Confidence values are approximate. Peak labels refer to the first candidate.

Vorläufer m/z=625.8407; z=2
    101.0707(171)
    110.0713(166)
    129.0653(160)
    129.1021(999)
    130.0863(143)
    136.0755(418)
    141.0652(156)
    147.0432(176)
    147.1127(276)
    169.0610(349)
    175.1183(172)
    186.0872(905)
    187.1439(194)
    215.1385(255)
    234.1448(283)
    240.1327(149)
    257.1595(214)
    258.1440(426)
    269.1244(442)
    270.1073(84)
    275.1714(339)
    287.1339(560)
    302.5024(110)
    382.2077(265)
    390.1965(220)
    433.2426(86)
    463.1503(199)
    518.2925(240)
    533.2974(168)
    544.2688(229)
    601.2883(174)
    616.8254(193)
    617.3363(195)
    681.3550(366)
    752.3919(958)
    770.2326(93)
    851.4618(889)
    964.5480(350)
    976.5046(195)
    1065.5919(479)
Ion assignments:
y1: 147.1127
y2: 275.1714
y3: 390.1965
y4: 518.2925
y5: 681.3550
y6: 752.3919
y7: 851.4618
y8: 964.5480
y9: 1065.5919
y9 2+: 533.2974
b2: 186.0872
b3: 287.1339
b9: 976.5046
y1-H2O: 129.1021
y1-NH3: 130.0863
y2-H2O: 257.1595
y2-NH3: 258.1440
b2-NH3: 169.0610
b3-H2O: 269.1244
b3-NH3: 270.1073
b4-H2O: 382.2077
b10-NH3 2+: 544.2688
internal TL-CO: 187.1439
internal TL: 215.1385
Imm-Q: 101.0707
Imm-Y: 136.0755
Peptide: GQTLVAYKDQK, 0.99
Molecular formula: C55H91N15O18
Theoretical neutral mass: 1249.6667 Da
Precursor error: +0.2 ppm
Matched intensity: 81%
Bonds covered: 9 of 10

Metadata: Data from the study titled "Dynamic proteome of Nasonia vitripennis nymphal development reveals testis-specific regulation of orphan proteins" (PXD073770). The sample material stems from Nasonia vitripennis. Digestion protease: trypsin. Instrument = Q Exactive HF.